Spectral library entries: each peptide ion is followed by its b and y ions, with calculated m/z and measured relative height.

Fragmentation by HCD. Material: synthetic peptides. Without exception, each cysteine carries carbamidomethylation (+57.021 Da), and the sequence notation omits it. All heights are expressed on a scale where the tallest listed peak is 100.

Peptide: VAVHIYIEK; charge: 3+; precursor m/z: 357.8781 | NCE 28
147.113	22	y1
171.113	9	b2
204.124	1	b4(2+)
270.181	1	b3
276.155	16	y2
276.655	1	y4(2+)
333.197	1	y5(2+)
389.239	10	y3
401.727	100	y6(2+)
407.240	4	b4
451.261	14	y7(2+)
486.779	24	y8(2+)
520.324	2	b5
552.303	25	y4
665.387	27	y5
683.388	2	b6
796.472	1	b7
802.446	17	y6
901.514	1	y7

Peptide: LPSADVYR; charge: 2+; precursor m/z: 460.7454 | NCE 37
175.119	18	y1
211.144	6	b2
312.161	1	y5(2+)
338.182	8	y2
404.203	14	y7(2+)
437.251	37	y3
552.278	16	y4
623.315	34	y5
710.347	100	y6
807.400	45	y7

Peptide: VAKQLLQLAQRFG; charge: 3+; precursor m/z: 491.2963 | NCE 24
171.113	13	b2
223.108	3	y2
254.137	2	y4(2+)
270.679	3	b5(2+)
289.656	13	y5(2+)
299.208	2	b3
327.221	13	b6(2+)
346.198	13	y6(2+)
379.209	11	y3
391.250	40	b7(2+)
410.227	10	y7(2+)
427.266	4	b4
447.792	16	b8(2+)
466.769	4	y8(2+)
483.311	8	b9(2+)
507.267	54	y4
540.350	27	b5
547.340	1	b10(2+)
578.305	100	y5
587.341	1	y10(2+)
625.391	4	b11(2+)
651.388	44	y11(2+)
653.434	26	b6
686.907	38	y12(2+)
691.389	80	y6
781.493	24	b7
819.447	30	y7
894.577	3	b8
932.531	1	y8
965.614	1	b9
1045.615	1	y9
1173.674	1	y10

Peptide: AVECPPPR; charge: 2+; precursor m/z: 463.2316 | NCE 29
171.113	29	b2
175.119	2	y1
233.642	20	y4(2+)
272.172	4	y2
300.155	11	b3
313.658	11	y5(2+)
369.224	11	y3
378.179	3	y6(2+)
460.186	3	b4
466.277	100	y4
626.308	28	y5
755.350	40	y6

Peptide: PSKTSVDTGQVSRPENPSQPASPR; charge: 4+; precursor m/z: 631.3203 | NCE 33
157.097	10	b3(2+)
175.119	3	y1
185.092	11	b2
264.150	22	y5(2+)
272.172	4	y2
313.187	5	b3
358.185	2	b7(2+)
359.204	5	y3
408.709	2	b8(2+)
414.235	4	b4
420.222	3	y8(2+)
430.241	9	y4
437.219	3	b9(2+)
501.249	7	b10(2+)
527.294	100	y5
541.765	2	y10(2+)
550.783	3	b11(2+)
561.948	5	b16(3+)
594.299	3	b12(2+)
594.299	3	b17(3+)
600.335	4	b6
623.310	2	b18(3+)
655.352	20	y6
668.342	2	y12(2+)
672.349	5	b13(2+)
698.347	1	b20(3+)
711.858	17	y13(2+)
715.362	6	b7
720.876	3	b14(2+)
742.384	4	y7
761.392	17	y14(2+)
785.397	7	b15(2+)
816.410	3	b8
825.421	7	y15(2+)
839.437	3	y8
842.418	37	b16(2+)
853.932	7	y16(2+)
873.431	3	b9
904.456	4	y17(2+)
934.461	6	b18(2+)
961.969	2	y18(2+)
998.490	3	b19(2+)
1001.490	4	b10
1343.691	1	b13

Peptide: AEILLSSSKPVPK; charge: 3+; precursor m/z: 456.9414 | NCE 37
147.113	12	y1
201.087	68	b2
220.647	1	y4(2+)
244.166	100	y2
314.171	8	b3
328.211	1	y6(2+)
343.234	3	y3
371.727	5	y7(2+)
415.243	17	y8(2+)
427.255	1	b4
440.287	45	y4
471.785	9	y9(2+)
528.327	4	y10(2+)
568.382	4	y5
655.414	10	y6
742.446	20	y7
829.478	57	y8
942.562	26	y9
1055.646	4	y10

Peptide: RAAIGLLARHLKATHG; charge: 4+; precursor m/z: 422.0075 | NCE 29
213.098	26	y2
228.146	4	b2
235.148	2	b5(2+)
257.143	3	y5(2+)
299.183	69	b3
313.685	11	y6(2+)
314.146	8	y3
353.889	2	b10(3+)
368.553	23	y10(3+)
382.214	3	y7(2+)
385.183	22	y4
391.584	2	b11(3+)
406.247	12	y11(3+)
412.267	18	b4
425.254	26	y12(3+)
434.282	9	b12(3+)
460.265	4	y8(2+)
461.801	16	b9(2+)
469.288	100	b5
495.783	60	y9(2+)
513.278	19	y5
530.330	38	b10(2+)
537.330	2	b15(3+)
552.325	90	y10(2+)
582.372	40	b6
586.872	8	b11(2+)
608.867	14	y11(2+)
626.362	2	y6
637.378	46	y12(2+)

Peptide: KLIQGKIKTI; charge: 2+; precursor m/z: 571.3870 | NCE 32
233.150	43	y2
242.186	49	b2
355.270	35	b3
361.245	38	y3
450.797	23	y8(2+)
455.316	56	b8(2+)
505.840	75	b9(2+)
540.350	25	b5
659.445	41	y6
668.445	61	b6
781.529	55	b7
787.504	48	y7
900.588	100	y8
909.624	34	b8
1013.672	41	y9

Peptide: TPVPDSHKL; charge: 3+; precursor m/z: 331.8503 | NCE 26
132.102	12	y1
199.108	10	b2
199.132	4	y3(2+)
242.648	30	y4(2+)
260.197	12	y2
348.687	80	y6(2+)
397.256	7	y3
398.222	13	y7(2+)
484.288	16	y4
599.315	18	y5
696.367	100	y6

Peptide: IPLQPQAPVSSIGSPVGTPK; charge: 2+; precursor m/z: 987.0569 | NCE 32
147.113	7	y1
211.144	70	b2
244.166	68	y2
324.228	34	b3
345.213	7	y3
402.235	13	y4
452.287	100	b4
501.303	1	y5
549.340	3	b5
598.356	39	y6
613.343	5	y13(2+)
648.862	3	y14(2+)
677.398	8	b6
685.388	8	y7
742.409	23	y8
748.435	18	b7
761.417	16	y16(2+)
825.446	2	y17(2+)
855.493	6	y9
930.515	4	y19(2+)
942.525	8	y10
944.556	3	b9
1029.557	12	y11
1031.588	2	b10
1118.620	2	b11
1128.626	2	y12
1225.679	49	y13
1231.704	2	b12
1288.726	1	b13
1296.716	16	y14
1375.758	3	b14
1424.774	3	y15
1521.827	60	y16
1649.886	1	y17
1729.948	1	b18
1762.970	2	y18

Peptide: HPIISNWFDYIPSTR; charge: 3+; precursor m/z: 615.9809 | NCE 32
175.119	7	y1
230.629	14	y4(2+)
235.119	6	b2
276.167	2	y2
348.203	2	b3
363.199	3	y3
460.251	100	y4
548.319	2	b5
573.336	19	y5
662.362	20	b6
736.399	30	y6
848.441	28	b7
851.426	51	y7
998.494	12	y8
1110.537	25	b9
1273.600	12	b10

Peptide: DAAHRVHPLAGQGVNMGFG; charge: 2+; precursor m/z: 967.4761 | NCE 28
187.071	2	b2
223.108	3	y2
280.129	4	y3
395.167	3	b4
411.170	5	y4
525.213	9	y5
534.789	4	b10(2+)
551.268	12	b5
627.329	10	b12(2+)
650.337	15	b6
655.839	23	b13(2+)
681.302	3	y7
705.373	24	b14(2+)
762.395	69	b15(2+)
770.396	4	y15(2+)
787.396	100	b7
809.361	4	y8
827.915	41	b16(2+)
838.926	9	y16(2+)
856.426	50	b17(2+)
866.383	9	y9
874.444	9	y17(2+)
909.963	21	y18(2+)
929.960	39	b18(2+)
937.420	6	y10
997.533	16	b9
1068.570	24	b10
1125.591	6	b11
1147.556	39	y12
1253.650	8	b12
1284.615	5	y13
1409.740	7	b14

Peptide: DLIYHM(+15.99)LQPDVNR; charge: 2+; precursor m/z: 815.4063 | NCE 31
175.119	17	y1
229.118	76	b2
289.162	7	y2
342.202	44	b3
388.230	45	y3
503.257	5	y4
505.266	7	b4
563.277	46	y9(2+)
600.310	100	y5
642.325	30	b5
644.809	29	y10(2+)
701.351	10	y11(2+)
728.369	32	y6
757.893	7	y12(2+)
789.360	14	b6
841.453	62	y7
902.444	11	b7
988.488	40	y8
1030.503	18	b8
1125.547	30	y9
1288.610	16	y10
1401.694	3	y11

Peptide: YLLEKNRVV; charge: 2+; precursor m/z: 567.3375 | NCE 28
118.086	1	y1
217.155	1	y2
277.155	85	b2
308.200	6	y5(2+)
372.722	7	y6(2+)
373.256	4	y3
390.239	14	b3
429.264	100	y7(2+)
459.264	26	b7(2+)
485.806	56	y8(2+)
487.299	30	y4
508.798	26	b8(2+)
519.281	7	b4
615.394	50	y5
647.376	1	b5
744.436	63	y6
761.419	1	b6
857.520	90	y7
917.520	1	b7
970.604	5	y8
1016.589	1	b8